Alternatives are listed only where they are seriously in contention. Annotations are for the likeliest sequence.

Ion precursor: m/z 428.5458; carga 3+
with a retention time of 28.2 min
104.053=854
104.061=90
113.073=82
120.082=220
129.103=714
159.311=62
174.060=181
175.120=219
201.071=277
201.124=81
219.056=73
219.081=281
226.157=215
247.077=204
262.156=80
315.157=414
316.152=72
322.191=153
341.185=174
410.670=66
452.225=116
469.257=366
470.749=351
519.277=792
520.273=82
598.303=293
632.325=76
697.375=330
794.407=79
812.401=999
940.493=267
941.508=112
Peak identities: 175.120 y1 +R, 322.191 y2 +F, 469.257 y3 +F, 598.303 y4 +E, 697.375 y5 +V, 812.401 y6 +D, 940.493 y7 +K, 470.749 y7 2+, 519.277 y8 2+ +P, 247.077 b2 +MD, 452.225 y3-NH3, 219.081 a2, 226.157 internal PK, 341.185 internal DPK, 104.053 M immonium, 120.082 F immonium
Sequence: MDPKDVEFFR
Assignment confidence: firm
Mods: none
Elemental formula: C58H86N14O17S
Calculated mass: 1282.6016 Da
Bond coverage: 8 of 9
Protein: RNA polymerase-binding transcription factor DksA (dksA, A0A4P6HS17)
Order not fixed by the main ion series: M1-D2

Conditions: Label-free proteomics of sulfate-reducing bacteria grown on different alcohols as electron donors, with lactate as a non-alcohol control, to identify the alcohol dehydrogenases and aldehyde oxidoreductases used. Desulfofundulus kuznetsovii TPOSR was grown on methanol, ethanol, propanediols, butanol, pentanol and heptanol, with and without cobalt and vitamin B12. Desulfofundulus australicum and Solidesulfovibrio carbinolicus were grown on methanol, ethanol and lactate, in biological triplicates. Recorded for this sample: material: cells; genotype: wild type; treatment: electron donor: methanol; dose: 20 mM; medium: sulfate basal medium with cobalt and vitamin B12; time: mid-exponential phase. Cleavage enzyme: trypsin. Setup: Orbitrap Exploris 480, HCD.